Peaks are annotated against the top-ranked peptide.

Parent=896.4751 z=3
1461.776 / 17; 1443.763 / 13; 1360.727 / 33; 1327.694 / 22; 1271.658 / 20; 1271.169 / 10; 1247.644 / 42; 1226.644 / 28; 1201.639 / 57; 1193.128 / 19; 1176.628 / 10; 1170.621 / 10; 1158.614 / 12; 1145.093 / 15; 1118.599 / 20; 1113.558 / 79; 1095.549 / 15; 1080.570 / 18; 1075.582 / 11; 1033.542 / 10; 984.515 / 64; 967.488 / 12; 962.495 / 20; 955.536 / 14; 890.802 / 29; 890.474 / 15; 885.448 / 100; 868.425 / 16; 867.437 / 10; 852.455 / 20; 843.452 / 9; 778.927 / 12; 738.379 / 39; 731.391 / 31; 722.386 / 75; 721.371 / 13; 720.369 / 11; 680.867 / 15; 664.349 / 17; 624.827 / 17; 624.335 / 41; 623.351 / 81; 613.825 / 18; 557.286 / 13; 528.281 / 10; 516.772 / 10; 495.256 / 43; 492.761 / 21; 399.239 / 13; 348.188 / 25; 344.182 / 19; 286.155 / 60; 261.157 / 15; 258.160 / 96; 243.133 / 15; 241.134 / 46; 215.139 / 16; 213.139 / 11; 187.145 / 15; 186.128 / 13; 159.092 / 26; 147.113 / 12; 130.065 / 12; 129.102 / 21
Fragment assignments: y1 +K = 147.11; y2 +N = 261.16; y3 +S = 348.19; y4 +F = 495.26; y5 +K = 623.35; y6 +D = 738.38; y7 +F = 885.45; y8 +V = 984.52; y8(2+) = 492.76; y9 +E = 1113.56; y9(2+) = 557.29; y10 +I = 1226.64; y10(2+) = 613.83; y11 +T = 1327.69; y11(2+) = 664.35; y18(2+) = 1080.57; y19(2+) +E = 1145.09; y20(2+) +L = 1201.64; b2 +WV = 286.16; b3 +L = 399.24; b4 +E = 528.28; b8 = 955.54; b9 +Y = 1118.60; b10 +E = 1247.64; b11 +I = 1360.73; b11(2+) = 680.87; b12 +T = 1461.78; b12(2+) = 731.39; b14(2+) +IE = 852.46; b19(2+) = 1170.62; y1-H2O = 129.10; y6-H2O = 720.37; y7-H2O = 867.44; y7-NH3 = 868.43; y8-NH3 = 967.49; y9-H2O = 1095.55; y20-NH3(2+) = 1193.13; b12-H2O = 1443.76; b12-H2O(2+) = 722.39; b13-H2O(2+) = 778.93; b14-H2O(2+) = 843.45; a2 = 258.16; p-H2O(3+) = 890.47; p-NH3(3+) = 890.80; internal IT-CO = 187.15; internal IT = 215.14; internal LE = 243.13; internal LET = 344.18; immonium W = 159.09
Candidate: WVLETGRLYEITIEVFDKFSNK (98%)
Modifications: none
Calculated mass: 2686.4007 Da
Precursor mass error: +1.0 ppm
Intensity explained: 85%
Cleavages seen: 17 of 21
Protein: Nuclear pore membrane glycoprotein 210 (NUP210, Q8TEM1)
Taxon: Homo sapiens
Neutral mass: 2686.403 Da

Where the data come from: The origin of the sample is Homo sapiens. The peptides result from digestion with trypsin. The fragmentation method was HCD.